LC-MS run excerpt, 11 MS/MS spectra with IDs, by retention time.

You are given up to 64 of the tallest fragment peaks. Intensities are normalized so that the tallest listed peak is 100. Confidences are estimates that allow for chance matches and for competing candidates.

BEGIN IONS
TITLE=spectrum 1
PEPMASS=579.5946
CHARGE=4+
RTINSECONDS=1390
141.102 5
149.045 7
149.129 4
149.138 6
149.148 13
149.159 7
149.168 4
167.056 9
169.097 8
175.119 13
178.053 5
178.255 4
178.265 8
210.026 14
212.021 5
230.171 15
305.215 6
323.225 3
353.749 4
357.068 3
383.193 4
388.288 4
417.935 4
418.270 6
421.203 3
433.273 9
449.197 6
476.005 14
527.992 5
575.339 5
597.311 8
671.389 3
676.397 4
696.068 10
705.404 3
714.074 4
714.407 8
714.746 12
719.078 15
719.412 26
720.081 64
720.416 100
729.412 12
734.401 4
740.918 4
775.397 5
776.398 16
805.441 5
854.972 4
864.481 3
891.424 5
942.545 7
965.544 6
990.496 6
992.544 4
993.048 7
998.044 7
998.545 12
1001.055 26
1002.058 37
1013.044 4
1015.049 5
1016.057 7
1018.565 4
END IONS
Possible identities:
1. [TMTpro]-QATENAK[TMTpro]EEVK[TMTpro]R (fairly high)
Matched intensity: 11% | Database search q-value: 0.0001
Assigned peaks:
* 175.119 = y1
* 305.215 = intact tag
* 353.749 = y3^2+
* 418.270 = y4^2+
* 433.273 = b1
* 527.992 = y8^3+
* 575.339 = parent-NH3^4+
* 676.397 = b7^2+
* 734.401 = b4
* 740.918 = b8^2+
* 805.441 = b9^2+
* 854.972 = b10^2+

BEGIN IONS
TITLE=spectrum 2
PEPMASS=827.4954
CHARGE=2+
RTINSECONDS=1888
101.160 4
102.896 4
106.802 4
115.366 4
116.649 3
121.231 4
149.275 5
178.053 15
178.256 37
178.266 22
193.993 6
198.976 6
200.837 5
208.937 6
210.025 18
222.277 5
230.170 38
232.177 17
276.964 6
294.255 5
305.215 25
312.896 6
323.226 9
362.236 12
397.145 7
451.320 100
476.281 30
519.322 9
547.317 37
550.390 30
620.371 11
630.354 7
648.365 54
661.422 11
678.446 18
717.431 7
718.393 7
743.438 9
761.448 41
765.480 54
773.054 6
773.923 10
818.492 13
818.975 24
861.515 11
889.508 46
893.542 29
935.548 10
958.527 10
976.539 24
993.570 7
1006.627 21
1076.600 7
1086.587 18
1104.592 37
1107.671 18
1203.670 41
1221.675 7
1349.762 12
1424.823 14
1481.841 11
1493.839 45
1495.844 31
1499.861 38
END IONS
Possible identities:
1. [TMTpro]-GNATLQSQVK[TMTpro] (high)
Matched intensity: 63% | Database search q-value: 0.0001
Assigned peaks:
* 305.215 = intact tag
* 362.236 = b1
* 451.320 = y1
* 476.281 = b2
* 519.322 = a3
* 547.317 = b3
* 550.390 = y2
* 620.371 = a4
* 630.354 = b4-H2O
* 648.365 = b4
* 661.422 = y3-NH3
* 678.446 = y3
* 743.438 = b5-H2O
* 761.448 = b5
* 765.480 = y4
* 818.492 = parent-H2O^2+
* 818.975 = parent-NH3^2+
* 861.515 = a6
* 889.508 = b6
* 893.542 = y5
* 958.527 = b7-H2O
* 976.539 = b7
* 1006.627 = y6
* 1076.600 = a8
* 1086.587 = b8-H2O
* 1104.592 = b8
* 1107.671 = y7
* 1203.670 = b9

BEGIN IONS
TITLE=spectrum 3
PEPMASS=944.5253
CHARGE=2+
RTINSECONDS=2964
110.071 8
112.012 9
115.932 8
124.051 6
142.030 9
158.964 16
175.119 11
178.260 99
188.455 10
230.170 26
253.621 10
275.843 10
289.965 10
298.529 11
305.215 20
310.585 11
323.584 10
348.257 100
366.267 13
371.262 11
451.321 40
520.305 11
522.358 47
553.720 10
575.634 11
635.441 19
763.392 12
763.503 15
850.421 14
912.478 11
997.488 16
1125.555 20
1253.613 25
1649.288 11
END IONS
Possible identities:
1. [TMTpro]-GASENSFQQLAK[TMTpro] (high)
Matched intensity: 36% | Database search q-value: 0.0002
Assigned peaks:
* 305.215 = intact tag
* 451.321 = y1
* 520.305 = b3
* 522.358 = y2
* 635.441 = y3
* 763.392 = b5
* 763.503 = y4
* 850.421 = b6
* 997.488 = b7
* 1125.555 = b8
* 1253.613 = b9

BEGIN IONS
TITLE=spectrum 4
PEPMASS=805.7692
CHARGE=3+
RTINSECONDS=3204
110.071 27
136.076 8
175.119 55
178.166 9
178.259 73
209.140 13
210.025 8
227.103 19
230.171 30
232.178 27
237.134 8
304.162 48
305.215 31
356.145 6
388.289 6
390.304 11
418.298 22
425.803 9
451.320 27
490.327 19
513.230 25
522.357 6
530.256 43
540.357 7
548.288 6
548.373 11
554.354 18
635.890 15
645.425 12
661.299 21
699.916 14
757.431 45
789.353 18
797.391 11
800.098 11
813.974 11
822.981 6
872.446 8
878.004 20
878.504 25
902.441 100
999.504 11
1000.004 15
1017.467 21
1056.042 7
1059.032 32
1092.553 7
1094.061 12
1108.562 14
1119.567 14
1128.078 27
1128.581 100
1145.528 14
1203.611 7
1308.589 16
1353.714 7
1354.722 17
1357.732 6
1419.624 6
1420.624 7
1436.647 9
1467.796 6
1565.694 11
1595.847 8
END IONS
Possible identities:
1. [TMTpro]-LK[TMTpro]EQYQDLQMPEER (high)
Matched intensity: 56% | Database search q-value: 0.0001
Assigned peaks:
* 136.076 = Y immonium
* 175.119 = y1
* 227.103 = int. PE
* 304.162 = y2
* 305.215 = intact tag
* 356.145 = int. PEE
* 390.304 = a1
* 418.298 = b1
* 425.803 = b2^2+
* 490.327 = b3^2+
* 513.230 = y4-NH3
* 530.256 = y4
* 554.354 = b4^2+
* 635.890 = b5^2+
* 661.299 = y5
* 699.916 = b6^2+
* 757.431 = b7^2+
* 789.353 = y6
* 800.098 = parent-NH3^3+
* 813.974 = b8^2+
* 878.004 = b9^2+
* 878.504 = b9^2+ isotope
* 902.441 = y7
* 999.504 = y13^2+
* 1000.004 = y13^2+ isotope
* 1017.467 = y8
* 1145.528 = y9
* 1308.589 = y10
* 1419.624 = y11-NH3
* 1420.624 = y11-NH3 isotope
* 1436.647 = y11
* 1565.694 = y12

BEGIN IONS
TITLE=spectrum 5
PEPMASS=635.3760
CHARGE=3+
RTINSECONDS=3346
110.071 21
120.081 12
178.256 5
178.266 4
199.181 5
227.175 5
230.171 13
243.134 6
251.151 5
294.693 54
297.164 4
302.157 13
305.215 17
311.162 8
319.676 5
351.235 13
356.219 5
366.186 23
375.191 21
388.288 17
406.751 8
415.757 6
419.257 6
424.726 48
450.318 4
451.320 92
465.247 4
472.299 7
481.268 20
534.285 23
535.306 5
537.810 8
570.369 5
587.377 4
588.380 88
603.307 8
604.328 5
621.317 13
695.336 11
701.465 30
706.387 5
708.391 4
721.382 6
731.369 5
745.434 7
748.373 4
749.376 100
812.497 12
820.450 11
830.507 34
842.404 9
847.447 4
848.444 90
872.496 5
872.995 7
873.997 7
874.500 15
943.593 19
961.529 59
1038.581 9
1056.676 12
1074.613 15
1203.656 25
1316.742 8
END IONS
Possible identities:
1. [TMTpro]-NDSQVLIELHK[TMTpro] (high)
Matched intensity: 72% | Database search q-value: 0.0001
Assigned peaks:
* 110.071 = H immonium
* 199.181 = int. LI-CO
* 227.175 = int. LI
* 243.134 = int. IE
* 251.151 = int. LH
* 294.693 = y2^2+
* 305.215 = intact tag
* 351.235 = y3^2+
* 356.219 = int. LIE
* 406.751 = y4-H2O^2+
* 415.757 = y4^2+
* 419.257 = b1
* 451.320 = y1
* 472.299 = y5^2+
* 534.285 = b2
* 570.369 = y2-H2O
* 588.380 = y2
* 603.307 = b3-H2O
* 621.317 = b3
* 701.465 = y3
* 721.382 = a4
* 731.369 = b4-H2O
* 749.376 = b4
* 812.497 = y4-H2O
* 820.450 = a5
* 830.507 = y4
* 848.444 = b5
* 943.593 = y5
* 961.529 = b6
* 1056.676 = y6
* 1074.613 = b7
* 1203.656 = b8
* 1316.742 = b9

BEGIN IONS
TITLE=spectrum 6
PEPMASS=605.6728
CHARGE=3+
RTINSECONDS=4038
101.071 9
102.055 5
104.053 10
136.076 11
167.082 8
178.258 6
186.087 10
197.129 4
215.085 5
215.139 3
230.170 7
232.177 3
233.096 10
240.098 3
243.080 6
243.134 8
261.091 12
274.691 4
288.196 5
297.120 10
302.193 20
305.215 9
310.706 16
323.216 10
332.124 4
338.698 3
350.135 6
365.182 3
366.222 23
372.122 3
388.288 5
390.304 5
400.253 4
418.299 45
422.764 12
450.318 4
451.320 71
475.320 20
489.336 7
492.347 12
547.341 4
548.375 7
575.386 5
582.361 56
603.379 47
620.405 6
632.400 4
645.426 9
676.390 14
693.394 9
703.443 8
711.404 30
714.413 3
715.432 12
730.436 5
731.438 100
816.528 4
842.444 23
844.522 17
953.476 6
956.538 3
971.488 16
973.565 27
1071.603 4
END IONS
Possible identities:
1. [TMTpro]-IGQQIEMEMK[TMTpro] (high)
Matched intensity: 69% | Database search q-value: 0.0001
Assigned peaks:
* 101.071 = Q immonium
* 102.055 = E immonium
* 104.053 = M immonium
* 186.087 = int. GQ
* 215.139 = int. IE-CO
* 233.096 = int. EM-CO
* 243.080 = int. EM-H2O
* 243.134 = int. IE
* 261.091 = int. EM
* 305.215 = intact tag
* 390.304 = a1
* 418.299 = b1
* 451.320 = y1
* 475.320 = b2
* 575.386 = a3
* 582.361 = y2
* 603.379 = b3
* 693.394 = y3-H2O
* 703.443 = a4
* 711.404 = y3
* 714.413 = b4-NH3
* 731.438 = b4
* 816.528 = a5
* 842.444 = y4
* 844.522 = b5
* 953.476 = y5-H2O
* 956.538 = b6-NH3
* 971.488 = y5
* 973.565 = b6

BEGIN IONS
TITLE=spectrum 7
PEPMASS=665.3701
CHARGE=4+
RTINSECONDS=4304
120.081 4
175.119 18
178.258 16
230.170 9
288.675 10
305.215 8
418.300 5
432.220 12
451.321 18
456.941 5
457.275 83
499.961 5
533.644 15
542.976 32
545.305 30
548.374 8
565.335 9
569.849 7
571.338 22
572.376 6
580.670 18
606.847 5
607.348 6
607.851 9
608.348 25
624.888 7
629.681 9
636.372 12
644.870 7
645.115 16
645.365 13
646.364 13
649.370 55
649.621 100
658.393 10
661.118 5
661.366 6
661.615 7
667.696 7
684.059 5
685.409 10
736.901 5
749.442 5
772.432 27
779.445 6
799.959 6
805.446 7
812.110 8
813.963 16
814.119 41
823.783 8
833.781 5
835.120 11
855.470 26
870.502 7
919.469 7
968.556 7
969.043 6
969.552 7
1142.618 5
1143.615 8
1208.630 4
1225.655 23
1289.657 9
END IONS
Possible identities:
1. [TMTpro]-RDFK[TMTpro]VDQEIM[Oxidation]NIIQER (high)
Matched intensity: 63% | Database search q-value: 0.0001
Assigned peaks:
* 120.081 = F immonium
* 175.119 = y1
* 288.675 = b2^2+
* 305.215 = intact tag
* 432.220 = y3
* 457.275 = b6^3+
* 499.961 = b7^3+
* 542.976 = b8^3+
* 545.305 = y4
* 569.849 = b4-NH3^2+
* 580.670 = b9^3+
* 629.681 = b10^3+
* 649.370 = parent-CH4SO^4+
* 649.621 = parent-CH4SO^4+ isotope
* 658.393 = y5
* 661.118 = parent-NH3^4+
* 661.366 = parent-NH3^4+ isotope
* 661.615 = parent-NH3^4+ 2nd isotope
* 667.696 = b11^3+
* 685.409 = b6^2+
* 749.442 = b7^2+
* 772.432 = y6
* 805.446 = b8-NH3^2+
* 813.963 = b8^2+
* 855.470 = y7-CH4SO
* 870.502 = b9^2+
* 919.469 = y7
* 968.556 = y8-CH4SO
* 969.552 = y8-CH4SO isotope
* 1225.655 = y10-CH4SO
* 1289.657 = y10

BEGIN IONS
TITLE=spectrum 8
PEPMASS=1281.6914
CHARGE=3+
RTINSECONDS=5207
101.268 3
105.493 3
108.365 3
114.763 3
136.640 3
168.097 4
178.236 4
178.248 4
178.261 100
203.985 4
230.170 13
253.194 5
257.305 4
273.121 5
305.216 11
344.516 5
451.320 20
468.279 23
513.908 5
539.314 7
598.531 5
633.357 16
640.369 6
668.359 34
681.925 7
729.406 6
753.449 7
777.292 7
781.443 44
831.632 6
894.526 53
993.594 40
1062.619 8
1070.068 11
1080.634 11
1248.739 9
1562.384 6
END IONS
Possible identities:
1. [TMTpro]-YAELLVSQGVVNQPEYEEEISK[TMTpro]YDK[TMTpro] (fairly high)
Matched intensity: 58% | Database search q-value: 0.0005
Assigned peaks:
* 273.121 = int. SQG
* 305.216 = intact tag
* 451.320 = y1
* 468.279 = b1
* 539.314 = b2
* 640.369 = a3
* 668.359 = b3
* 729.406 = y3
* 753.449 = a4
* 777.292 = int. PEYEEE
* 781.443 = b4
* 894.526 = b5
* 993.594 = b6
* 1062.619 = b7-H2O
* 1080.634 = b7
* 1248.739 = y5

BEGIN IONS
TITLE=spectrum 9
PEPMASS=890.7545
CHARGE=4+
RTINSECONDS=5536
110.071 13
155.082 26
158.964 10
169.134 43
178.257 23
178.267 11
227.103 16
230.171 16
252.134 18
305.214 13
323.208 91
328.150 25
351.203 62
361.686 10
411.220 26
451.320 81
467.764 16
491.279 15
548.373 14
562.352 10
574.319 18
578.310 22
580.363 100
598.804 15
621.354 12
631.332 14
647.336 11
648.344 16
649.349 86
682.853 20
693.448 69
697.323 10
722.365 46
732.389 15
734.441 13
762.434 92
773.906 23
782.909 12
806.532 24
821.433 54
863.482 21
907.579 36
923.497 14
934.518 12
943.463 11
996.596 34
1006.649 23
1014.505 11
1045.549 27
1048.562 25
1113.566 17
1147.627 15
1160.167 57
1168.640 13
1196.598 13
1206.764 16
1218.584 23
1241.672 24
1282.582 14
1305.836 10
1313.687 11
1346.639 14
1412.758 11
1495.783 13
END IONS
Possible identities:
1. [TMTpro]-GESALEPGPVPETPAGGPVHAVTVVTLLEK[TMTpro] (high)
Matched intensity: 56% | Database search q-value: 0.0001
Assigned peaks:
* 110.071 = H immonium
* 155.082 = int. PG
* 227.103 = int. EP
* 252.134 = int. PGP
* 305.214 = intact tag
* 328.150 = int. PET
* 351.203 = int. PGPV
* 451.320 = y1
* 491.279 = b2
* 562.352 = y2-H2O
* 578.310 = b3
* 580.363 = y2
* 621.354 = a4
* 631.332 = b4-H2O
* 649.349 = b4
* 693.448 = y3
* 734.441 = a5
* 762.434 = b5
* 806.532 = y4
* 907.579 = y5
* 996.596 = y17^2+
* 1006.649 = y6
* 1045.549 = b8
* 1160.167 = y20^2+
* 1206.764 = y8
* 1241.672 = b10
* 1305.836 = y9

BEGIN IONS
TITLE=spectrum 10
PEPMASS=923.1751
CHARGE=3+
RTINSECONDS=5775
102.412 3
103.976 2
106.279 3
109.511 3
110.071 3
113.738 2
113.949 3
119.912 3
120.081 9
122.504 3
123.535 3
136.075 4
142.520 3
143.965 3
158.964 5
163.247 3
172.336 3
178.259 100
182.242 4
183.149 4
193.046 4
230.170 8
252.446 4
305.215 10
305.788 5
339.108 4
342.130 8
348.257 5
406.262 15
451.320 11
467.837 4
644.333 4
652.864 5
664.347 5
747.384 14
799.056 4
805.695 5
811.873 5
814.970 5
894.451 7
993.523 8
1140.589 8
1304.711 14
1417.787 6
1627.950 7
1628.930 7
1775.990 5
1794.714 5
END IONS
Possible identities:
1. [TMTpro]-TPEDFVFPLLPNEELRDK[TMTpro] (fairly high)
Matched intensity: 35% | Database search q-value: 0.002
Assigned peaks:
* 120.081 = F immonium
* 305.215 = intact tag
* 342.130 = int. PED
* 406.262 = b1
* 451.320 = y1
* 652.864 = y8^2+
* 747.384 = b4
* 894.451 = b5
* 993.523 = b6
* 1140.589 = b7
* 1304.711 = y8
* 1417.787 = y9
* 1627.950 = y11

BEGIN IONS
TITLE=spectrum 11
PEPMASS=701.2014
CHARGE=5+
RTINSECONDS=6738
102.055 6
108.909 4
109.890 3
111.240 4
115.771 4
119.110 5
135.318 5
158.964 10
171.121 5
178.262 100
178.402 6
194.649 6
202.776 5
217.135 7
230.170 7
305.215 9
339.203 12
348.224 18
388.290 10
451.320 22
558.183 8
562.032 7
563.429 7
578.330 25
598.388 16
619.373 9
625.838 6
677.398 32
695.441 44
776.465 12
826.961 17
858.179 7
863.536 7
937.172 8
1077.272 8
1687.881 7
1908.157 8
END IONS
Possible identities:
1. [TMTpro]-C[Carbamidomethyl]IVVEEGK[TMTpro]EILVGDVGATITDPFK[TMTpro] (fairly high)
Matched intensity: 44% | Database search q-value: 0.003
Assigned peaks:
* 102.055 = E immonium
* 305.215 = intact tag
* 348.224 = y3^2+
* 451.320 = y1
* 578.330 = b2
* 598.388 = y2
* 619.373 = int. EGK[TMTpro]
* 677.398 = b3
* 695.441 = y3
* 776.465 = b4
* 826.961 = b9^2+

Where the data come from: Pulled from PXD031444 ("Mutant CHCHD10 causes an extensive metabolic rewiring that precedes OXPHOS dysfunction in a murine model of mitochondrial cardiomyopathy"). Sampled organism(s): Mus musculus. Sample conditions: material: heart. Peptides were produced with trypsin as the protease. These are HCD spectra acquired on Orbitrap Fusion Lumos.